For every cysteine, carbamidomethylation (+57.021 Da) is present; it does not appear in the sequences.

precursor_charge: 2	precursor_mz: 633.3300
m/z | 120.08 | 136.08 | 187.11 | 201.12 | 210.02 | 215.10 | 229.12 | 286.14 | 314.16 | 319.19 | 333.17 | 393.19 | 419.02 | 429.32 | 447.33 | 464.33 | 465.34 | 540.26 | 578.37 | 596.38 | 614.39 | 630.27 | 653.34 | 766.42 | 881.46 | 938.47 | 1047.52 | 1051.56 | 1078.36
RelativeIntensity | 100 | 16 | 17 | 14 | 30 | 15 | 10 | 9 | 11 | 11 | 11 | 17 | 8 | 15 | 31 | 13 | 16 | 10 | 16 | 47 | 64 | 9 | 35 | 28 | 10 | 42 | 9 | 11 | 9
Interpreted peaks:
m/z 393.19: y3
m/z 540.26: y4
m/z 653.34: y5
m/z 766.42: y6
m/z 881.46: y7
m/z 938.47: y8
m/z 1051.56: y9
m/z 215.10: b2
m/z 187.11: a2
m/z 201.12: internal-DI-CO
m/z 229.12: internal-DI
m/z 286.14: internal-DIG
m/z 120.08: F immonium
Ranked matches:
  VDIGDILFSMR (firm, 99%)
Formula: C56H92N14O17S; Calculated mass: 1264.6486 Da; Share of listed intensity explained: 50%; Bonds covered: 7 of 10; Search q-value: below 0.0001; Source protein: Large ribosomal subunit protein uL16 (rpl-10L, Q09533); Protein's organism: Caenorhabditis elegans

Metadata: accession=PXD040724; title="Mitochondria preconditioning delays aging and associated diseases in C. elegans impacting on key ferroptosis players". Taxon: Caenorhabditis elegans. About 4000 worms per sample lysed with a TissueLyser II, in-solution tryptic digestion, micro-SPE clean-up, LC-MS/MS on a Q Exactive. Sample conditions: material: whole worms; extract: tryptic digest of worm lysate. The proteins underwent trypsin digestion. Analysis was carried out on Q Exactive.